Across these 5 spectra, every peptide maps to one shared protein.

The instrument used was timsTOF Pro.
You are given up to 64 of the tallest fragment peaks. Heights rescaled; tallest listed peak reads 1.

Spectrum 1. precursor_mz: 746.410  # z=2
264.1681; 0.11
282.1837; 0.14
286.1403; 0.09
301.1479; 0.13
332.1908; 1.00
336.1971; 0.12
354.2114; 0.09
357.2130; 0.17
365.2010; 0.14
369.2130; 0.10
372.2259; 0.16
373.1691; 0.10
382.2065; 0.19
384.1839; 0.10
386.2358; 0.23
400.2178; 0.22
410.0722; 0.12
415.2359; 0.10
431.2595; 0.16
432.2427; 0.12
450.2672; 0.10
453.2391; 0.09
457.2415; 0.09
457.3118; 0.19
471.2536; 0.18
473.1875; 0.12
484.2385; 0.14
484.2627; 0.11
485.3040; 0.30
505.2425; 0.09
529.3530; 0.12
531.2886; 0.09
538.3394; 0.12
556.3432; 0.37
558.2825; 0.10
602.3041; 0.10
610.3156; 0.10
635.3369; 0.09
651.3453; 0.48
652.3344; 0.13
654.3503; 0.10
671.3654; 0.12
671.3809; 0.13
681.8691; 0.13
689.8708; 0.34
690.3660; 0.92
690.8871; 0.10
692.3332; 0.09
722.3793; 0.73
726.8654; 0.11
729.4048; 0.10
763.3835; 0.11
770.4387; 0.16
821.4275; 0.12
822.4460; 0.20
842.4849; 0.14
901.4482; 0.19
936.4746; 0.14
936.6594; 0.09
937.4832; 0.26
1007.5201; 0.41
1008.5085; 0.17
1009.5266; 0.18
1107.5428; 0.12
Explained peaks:
332.1908 → y3+ +GQK
431.2595 → y4+ +V
651.3453 → y6+ +GY
722.3793 → y7+ +A
936.4746 → y9+ +DV
1007.5201 → y10+ +A
689.8708 → y14++
386.2358 → b4+
485.3040 → b5+ +V
556.3432 → b6+ +A
671.3654 → b7+ +D
770.4387 → b8+ +V
531.2886 → b11++ +AGY
282.1837 → b3-NH3+
369.2130 → b4-NH3+
538.3394 → b6-H2O+
654.3503 → b7-NH3+
457.3118 → a5+
286.1403 → int VAD
372.2259 → int KGSV
373.1691 → int SVAD
Leading candidate: LKGSVADVAGYVGQK
Confidence: 99%

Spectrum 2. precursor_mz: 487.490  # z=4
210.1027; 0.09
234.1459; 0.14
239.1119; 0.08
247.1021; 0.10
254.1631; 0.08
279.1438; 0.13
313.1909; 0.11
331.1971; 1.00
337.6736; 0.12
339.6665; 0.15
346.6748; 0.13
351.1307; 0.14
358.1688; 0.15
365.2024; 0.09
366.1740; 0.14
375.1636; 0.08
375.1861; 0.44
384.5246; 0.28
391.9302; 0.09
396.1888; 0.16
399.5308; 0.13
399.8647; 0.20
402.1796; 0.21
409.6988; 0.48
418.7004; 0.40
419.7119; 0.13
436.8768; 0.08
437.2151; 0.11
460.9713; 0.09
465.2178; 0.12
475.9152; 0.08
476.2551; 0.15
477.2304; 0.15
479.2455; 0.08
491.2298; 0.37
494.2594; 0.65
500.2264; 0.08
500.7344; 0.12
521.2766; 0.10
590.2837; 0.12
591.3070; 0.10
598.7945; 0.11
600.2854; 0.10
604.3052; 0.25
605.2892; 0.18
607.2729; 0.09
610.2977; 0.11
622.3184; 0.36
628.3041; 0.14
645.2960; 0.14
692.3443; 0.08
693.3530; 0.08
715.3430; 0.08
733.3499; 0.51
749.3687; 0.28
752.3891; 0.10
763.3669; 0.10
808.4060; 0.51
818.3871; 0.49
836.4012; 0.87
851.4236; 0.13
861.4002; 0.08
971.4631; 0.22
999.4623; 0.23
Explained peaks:
234.1459 → y2+ +SK
331.1971 → y3+ +P
494.2594 → y4+ +Y
622.3184 → y5+ +Q
851.4236 → y7+ +TQ
628.3041 → y11++
365.2024 → b3+ +AHR
591.3070 → b5+ +PE
692.3443 → b6+ +T
346.6748 → b6++
749.3687 → b7+ +G
375.1861 → b7++
836.4012 → b8+ +S
418.7004 → b8++
999.4623 → b9+ +Y
500.2264 → b9++
366.1740 → b10+++ +P
399.8647 → b11+++ +T
313.1909 → y3-H2O+
476.2551 → y4-H2O+
477.2304 → y4-NH3+
604.3052 → y5-H2O+
605.2892 → y5-NH3+
733.3499 → y6-NH3+
861.4002 → y15-NH3++
337.6736 → b6-H2O++
818.3871 → b8-H2O+
409.6988 → b8-H2O++
491.2298 → b9-H2O++
590.2837 → b11-H2O++
808.4060 → a8+
971.4631 → a9+
254.1631 → int RP
358.1688 → int TQQ
715.3430 → int PTQQYP
Leading candidate: AHRPETGSYPTQQYPSK
Confidence: 99%

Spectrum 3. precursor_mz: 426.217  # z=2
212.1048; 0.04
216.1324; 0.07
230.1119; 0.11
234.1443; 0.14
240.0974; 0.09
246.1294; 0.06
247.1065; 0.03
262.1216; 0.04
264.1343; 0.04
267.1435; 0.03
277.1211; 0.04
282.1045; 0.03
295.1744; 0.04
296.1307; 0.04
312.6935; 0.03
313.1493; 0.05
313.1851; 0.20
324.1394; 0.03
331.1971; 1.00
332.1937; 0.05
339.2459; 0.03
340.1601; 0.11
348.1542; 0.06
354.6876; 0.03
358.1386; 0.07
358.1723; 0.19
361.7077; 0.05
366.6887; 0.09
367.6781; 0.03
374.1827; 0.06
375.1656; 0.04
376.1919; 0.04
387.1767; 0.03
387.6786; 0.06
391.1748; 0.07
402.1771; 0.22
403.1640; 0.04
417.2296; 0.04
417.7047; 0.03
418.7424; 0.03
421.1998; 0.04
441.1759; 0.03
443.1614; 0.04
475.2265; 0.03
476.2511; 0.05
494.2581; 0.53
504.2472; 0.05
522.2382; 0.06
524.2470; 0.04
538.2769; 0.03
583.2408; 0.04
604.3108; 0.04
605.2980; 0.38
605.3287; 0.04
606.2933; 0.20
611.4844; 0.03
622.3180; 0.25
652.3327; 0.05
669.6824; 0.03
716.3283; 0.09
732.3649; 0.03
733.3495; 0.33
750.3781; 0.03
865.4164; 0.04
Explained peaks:
234.1443 → y2+ +SK
331.1971 → y3+ +P
494.2581 → y4+ +Y
622.3180 → y5+ +Q
750.3781 → y6+ +Q
230.1119 → b2+ +TQ
358.1723 → b3+ +Q
216.1324 → y2-H2O+
313.1851 → y3-H2O+
476.2511 → y4-H2O+
604.3108 → y5-H2O+
605.2980 → y5-NH3+
732.3649 → y6-H2O+
733.3495 → y6-NH3+
366.6887 → y6-H2O++
212.1048 → b2-H2O+
340.1601 → b3-H2O+
417.7047 → prec-NH3++
348.1542 → int YPS
Leading candidate: TQQYPSK
Confidence: 99%

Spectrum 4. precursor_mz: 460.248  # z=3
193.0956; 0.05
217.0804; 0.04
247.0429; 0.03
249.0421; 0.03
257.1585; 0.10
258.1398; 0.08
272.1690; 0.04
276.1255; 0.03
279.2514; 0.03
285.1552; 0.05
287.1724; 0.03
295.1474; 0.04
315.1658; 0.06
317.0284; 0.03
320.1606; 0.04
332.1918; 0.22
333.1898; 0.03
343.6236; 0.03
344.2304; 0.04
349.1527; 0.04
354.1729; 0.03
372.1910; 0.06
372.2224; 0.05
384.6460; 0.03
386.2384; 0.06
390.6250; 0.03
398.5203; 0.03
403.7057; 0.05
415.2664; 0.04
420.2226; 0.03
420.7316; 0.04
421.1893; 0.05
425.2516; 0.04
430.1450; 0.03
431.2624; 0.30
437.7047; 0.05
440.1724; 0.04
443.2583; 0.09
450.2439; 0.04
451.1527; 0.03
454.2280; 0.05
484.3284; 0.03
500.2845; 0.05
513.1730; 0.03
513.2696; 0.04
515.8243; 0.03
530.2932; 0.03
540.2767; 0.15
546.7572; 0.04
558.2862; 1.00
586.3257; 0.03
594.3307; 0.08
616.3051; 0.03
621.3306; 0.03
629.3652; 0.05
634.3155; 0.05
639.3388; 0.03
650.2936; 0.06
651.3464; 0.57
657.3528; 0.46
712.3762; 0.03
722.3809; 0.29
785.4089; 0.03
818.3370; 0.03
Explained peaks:
332.1918 → y3+ +GQK
431.2624 → y4+ +V
594.3307 → y5+ +Y
651.3464 → y6+ +G
722.3809 → y7+ +A
372.2224 → b4+
443.2583 → b5+ +A
558.2862 → b6+ +D
657.3528 → b7+ +V
785.4089 → b9+ +AG
257.1585 → y2-H2O+
258.1398 → y2-NH3+
315.1658 → y3-NH3+
634.3155 → y6-NH3+
425.2516 → b5-H2O+
540.2767 → b6-H2O+
639.3388 → b7-H2O+
344.2304 → a4+
415.2664 → a5+
530.2932 → a6+
285.1552 → int VGQ
320.1606 → int GYV
Leading candidate: KGSVADVAGYVGQK
Confidence: 99%

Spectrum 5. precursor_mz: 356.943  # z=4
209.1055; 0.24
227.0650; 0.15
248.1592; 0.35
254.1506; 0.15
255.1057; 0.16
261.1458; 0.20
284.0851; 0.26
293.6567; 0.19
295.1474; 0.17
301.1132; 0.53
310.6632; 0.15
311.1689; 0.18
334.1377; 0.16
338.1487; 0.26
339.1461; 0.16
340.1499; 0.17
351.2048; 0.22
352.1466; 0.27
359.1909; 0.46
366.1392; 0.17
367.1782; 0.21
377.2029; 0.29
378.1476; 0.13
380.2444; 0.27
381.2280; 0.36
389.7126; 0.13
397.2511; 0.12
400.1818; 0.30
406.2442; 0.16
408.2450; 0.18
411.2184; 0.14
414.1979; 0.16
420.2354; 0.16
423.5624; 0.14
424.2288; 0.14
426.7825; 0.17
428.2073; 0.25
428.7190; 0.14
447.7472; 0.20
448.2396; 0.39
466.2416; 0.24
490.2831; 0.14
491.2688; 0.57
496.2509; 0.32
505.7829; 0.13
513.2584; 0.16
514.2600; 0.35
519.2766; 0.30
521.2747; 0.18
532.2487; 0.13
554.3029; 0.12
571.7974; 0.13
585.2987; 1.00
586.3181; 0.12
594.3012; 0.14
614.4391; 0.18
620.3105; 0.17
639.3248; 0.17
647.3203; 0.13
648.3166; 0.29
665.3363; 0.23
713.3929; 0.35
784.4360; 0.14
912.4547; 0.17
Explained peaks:
248.1592 → y2+ +TK
377.2029 → y3+ +E
514.2600 → y4+ +H
585.2987 → y5+ +A
713.3929 → y6+ +K
784.4360 → y7+ +A
423.5624 → y11+++
400.1818 → b4+
513.2584 → b5+ +I
359.1909 → y3-H2O+
496.2509 → y4-H2O+
447.7472 → y8-H2O++
448.2396 → y8-NH3++
301.1132 → int GQD
414.1979 → int GQDI
466.2416 → int KAHE
Leading candidate: VGQDIQAKAHETK
Confidence: 99%

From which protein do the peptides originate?
P24 oleosin (LOC101509783, A0A1S2XJM3, Cicer arietinum).

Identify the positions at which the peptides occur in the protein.
AHRPETGSYPTQQYPSK (13-29), TQQYPSK (23-29), LKGSVADVAGYVGQK (153-167), KGSVADVAGYVGQK (154-167), VGQDIQAKAHETK (178-190).

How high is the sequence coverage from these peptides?
23%, that is 45 of 193 residues.